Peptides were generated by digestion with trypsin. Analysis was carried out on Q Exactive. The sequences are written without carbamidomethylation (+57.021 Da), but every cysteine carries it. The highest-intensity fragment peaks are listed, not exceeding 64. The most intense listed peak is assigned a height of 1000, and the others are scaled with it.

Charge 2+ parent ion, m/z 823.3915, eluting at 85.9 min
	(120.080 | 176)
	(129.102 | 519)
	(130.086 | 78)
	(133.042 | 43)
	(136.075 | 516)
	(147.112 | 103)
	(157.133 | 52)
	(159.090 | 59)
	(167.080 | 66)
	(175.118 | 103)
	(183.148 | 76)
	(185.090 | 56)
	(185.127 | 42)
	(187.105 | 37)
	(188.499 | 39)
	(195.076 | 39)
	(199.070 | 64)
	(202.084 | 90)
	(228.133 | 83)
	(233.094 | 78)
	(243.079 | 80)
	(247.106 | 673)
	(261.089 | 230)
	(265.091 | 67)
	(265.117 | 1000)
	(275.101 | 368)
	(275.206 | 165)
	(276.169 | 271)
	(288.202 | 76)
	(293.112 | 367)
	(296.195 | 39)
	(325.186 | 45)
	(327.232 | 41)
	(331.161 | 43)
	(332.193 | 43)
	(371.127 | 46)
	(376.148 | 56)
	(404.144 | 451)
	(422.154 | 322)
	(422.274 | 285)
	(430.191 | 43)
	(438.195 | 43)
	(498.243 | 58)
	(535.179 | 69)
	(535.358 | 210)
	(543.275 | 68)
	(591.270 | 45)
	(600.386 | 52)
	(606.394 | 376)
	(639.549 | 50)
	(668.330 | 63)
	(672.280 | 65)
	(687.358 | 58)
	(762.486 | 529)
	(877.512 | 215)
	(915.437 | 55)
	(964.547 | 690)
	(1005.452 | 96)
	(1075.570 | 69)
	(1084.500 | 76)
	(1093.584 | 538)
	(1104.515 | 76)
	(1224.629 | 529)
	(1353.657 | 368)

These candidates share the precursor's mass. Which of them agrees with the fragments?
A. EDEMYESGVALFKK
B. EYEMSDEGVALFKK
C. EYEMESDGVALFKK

C, that is, EYEMESDGVALFKK. Matching the b and y ions to the spectrum gives 6 for A, 11 for B and 13 for C.

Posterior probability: 99%
Peaks accounted for: 147.11 = y1 +K, 275.21 = y2 +K, 422.27 = y3 +F, 535.36 = y4 +L, 606.39 = y5 +A, 762.49 = y7 +GV, 877.51 = y8 +D, 964.55 = y9 +S, 1093.58 = y10 +E, 1224.63 = y11 +M, 1353.66 = y12 +E, 293.11 = b2 +EY, 422.15 = b3 +E, 129.10 = y1-H2O, 130.09 = y1-NH3, 1075.57 = y10-H2O, 668.33 = y12-H2O²⁺, 275.10 = b2-H2O, 404.14 = b3-H2O, 535.18 = b4-H2O, 265.12 = a2, 157.13 = internal-AL-CO, 185.13 = internal-AL, 228.13 = internal-GVA, 233.09 = internal-EM-CO, 243.08 = internal-EM-H2O, 261.09 = internal-EM, 276.17 = internal-FK, 332.19 = internal-ALF, 120.08 = imm F, 136.08 = imm Y